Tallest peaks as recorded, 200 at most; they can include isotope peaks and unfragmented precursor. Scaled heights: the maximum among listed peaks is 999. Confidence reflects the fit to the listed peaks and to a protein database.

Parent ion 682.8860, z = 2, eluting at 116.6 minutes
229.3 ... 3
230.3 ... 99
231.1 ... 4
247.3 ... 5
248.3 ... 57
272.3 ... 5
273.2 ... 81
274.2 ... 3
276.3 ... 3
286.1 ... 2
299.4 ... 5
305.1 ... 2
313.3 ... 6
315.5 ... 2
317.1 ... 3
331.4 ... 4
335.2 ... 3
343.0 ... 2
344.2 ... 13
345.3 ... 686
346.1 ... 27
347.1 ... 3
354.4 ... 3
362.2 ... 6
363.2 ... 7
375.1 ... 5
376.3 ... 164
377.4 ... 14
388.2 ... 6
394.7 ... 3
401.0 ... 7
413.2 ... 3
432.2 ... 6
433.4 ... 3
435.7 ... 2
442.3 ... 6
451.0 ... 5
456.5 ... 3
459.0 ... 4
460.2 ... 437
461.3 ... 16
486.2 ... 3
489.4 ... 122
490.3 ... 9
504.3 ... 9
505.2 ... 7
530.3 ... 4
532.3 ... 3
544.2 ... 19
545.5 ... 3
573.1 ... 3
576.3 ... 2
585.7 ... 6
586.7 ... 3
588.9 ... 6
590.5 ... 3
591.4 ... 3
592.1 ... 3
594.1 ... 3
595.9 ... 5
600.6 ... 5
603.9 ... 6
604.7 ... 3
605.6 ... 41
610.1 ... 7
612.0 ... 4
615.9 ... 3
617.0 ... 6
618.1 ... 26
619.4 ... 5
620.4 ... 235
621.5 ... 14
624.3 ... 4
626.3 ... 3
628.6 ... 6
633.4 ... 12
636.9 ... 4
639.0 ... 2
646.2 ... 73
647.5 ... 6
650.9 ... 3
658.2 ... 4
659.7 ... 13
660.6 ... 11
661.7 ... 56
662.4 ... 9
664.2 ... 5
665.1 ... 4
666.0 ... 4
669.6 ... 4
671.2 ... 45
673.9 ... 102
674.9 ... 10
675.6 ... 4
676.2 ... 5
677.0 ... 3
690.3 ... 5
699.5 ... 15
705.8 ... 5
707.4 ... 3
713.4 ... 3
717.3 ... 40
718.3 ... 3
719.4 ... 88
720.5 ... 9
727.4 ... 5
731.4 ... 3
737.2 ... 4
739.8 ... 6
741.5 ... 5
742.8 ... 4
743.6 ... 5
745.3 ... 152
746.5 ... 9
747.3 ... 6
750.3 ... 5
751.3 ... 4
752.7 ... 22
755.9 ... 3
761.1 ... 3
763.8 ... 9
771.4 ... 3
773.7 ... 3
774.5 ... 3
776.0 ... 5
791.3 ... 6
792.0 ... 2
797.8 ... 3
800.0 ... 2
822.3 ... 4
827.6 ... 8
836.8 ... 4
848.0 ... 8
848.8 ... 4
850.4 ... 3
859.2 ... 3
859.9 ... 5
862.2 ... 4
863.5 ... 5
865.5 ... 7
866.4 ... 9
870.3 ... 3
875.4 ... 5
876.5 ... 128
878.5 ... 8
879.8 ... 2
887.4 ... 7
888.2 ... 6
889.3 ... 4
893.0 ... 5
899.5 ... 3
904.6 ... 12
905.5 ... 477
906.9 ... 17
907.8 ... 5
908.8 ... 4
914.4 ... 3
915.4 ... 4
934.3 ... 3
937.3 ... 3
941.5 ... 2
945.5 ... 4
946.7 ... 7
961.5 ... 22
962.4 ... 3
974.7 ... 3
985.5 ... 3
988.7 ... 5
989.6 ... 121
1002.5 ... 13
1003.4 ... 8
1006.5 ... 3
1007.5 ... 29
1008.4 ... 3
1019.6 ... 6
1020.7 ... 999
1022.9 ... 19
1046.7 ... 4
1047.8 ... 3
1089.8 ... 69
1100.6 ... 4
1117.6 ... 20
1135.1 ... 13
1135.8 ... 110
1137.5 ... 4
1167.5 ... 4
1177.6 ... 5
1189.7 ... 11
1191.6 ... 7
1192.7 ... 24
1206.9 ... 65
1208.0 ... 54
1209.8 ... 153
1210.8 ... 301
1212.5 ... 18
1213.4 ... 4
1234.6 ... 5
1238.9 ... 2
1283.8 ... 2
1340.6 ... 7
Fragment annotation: y1 +K(tmt) 376.3, y2 +L 489.4, y3 +M 620.4, y4 +V 719.4, y5 +W 905.5, y6 +D 1020.7, b1 +(tmt)-N(deam) 345.3, b2 +D 460.2, b3 +W 646.2, b4 +V 745.3, b5 +M 876.5, b6 +L 989.6, a3 618.1, a4 717.3, a6 961.5, parent-H2O++ 673.9, y1 isotope 377.4, b2 isotope 461.3, y2 isotope 490.3, y3 isotope 621.5, y4 isotope 720.5, b4 isotope 746.5
Candidate: (tmt)-N(deam)DWVMLK(tmt)
Estimated probability: 99%
Modifications: a TMT 6/10/11-plex tag on the N-terminus, deamidation on N1 and a TMT 6/10/11-plex tag on K7 | Bonds covered: 6 of 6 | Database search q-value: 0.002 | From protein: 60S ribosomal protein L3 (PAPYR_9099, A0ABQ8UBZ4) | Position in protein: 315-321 | Species: Paratrimastix pyriformis | Measured neutral mass: 1363.757 Da | Order not shown by the fragments: none

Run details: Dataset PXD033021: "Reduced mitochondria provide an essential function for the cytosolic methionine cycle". organism=Paratrimastix pyriformis. Recorded for this sample: material: cells; tmt channels: differential centrifugation subcellular fractions (LOPIT). The proteins were cleaved with trypsin. The measurements used Orbitrap Fusion as the mass spectrometer and CID for fragmentation. Fragments were measured at unit resolution, so match them within 0.5 m/z.